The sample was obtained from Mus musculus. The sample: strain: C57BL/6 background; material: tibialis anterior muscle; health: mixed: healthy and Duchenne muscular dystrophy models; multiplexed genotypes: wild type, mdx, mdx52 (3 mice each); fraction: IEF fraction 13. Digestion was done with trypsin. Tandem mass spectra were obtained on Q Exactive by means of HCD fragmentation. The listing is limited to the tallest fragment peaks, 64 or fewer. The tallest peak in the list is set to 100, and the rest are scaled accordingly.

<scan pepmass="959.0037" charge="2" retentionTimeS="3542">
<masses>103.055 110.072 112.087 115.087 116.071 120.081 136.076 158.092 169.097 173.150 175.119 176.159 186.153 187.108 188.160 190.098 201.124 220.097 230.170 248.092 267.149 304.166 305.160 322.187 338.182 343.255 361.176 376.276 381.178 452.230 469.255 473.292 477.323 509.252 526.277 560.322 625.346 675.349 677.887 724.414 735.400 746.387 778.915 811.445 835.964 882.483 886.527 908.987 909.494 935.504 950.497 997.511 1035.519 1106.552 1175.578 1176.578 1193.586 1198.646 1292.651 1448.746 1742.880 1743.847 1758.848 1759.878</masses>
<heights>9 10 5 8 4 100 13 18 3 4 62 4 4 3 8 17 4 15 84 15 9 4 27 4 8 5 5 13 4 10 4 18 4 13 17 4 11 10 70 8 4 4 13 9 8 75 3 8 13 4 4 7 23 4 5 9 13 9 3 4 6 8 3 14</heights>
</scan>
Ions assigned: y1+ +R 175.119, y2+ +F 322.187, y3+ +F 469.255, y4+ +G 526.277, y5+ +V 625.346, y6+ +V 724.414, y7+ +S 811.445, y8+ +A 882.483, y9+ +D 997.511, b6+ 1035.519, b7+ +A 1106.552, b8+ +S 1193.586, b9+ +V 1292.651, b11+ +VG 1448.746, b13+ +FF 1742.880, y1-NH3+ 158.092, y2-NH3+ 305.160, y3-NH3+ 452.230, y4-NH3+ 509.252, b8-H2O+ 1175.578, internal-SV-H2O 169.097, internal-SV 187.108, internal-IS 201.124, internal-VGF 304.166, immonium R-NH3 112.087, immonium F 120.081, tag ion 230.170
Top candidate: (+229.16)-FISDK(+100.02)DASVVGFFR
Probability: 0.85
Formula: C86[13C]4H134N19[15N]O26; Calculated mass: 1915.9883 Da; Error: +2.4 ppm; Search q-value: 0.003; Protein: Protein disulfide-isomerase A3 (Pdia3, P27773); Position in protein: 148-161; Protein's organism: Mus musculus; Neutral mass: 1915.993 Da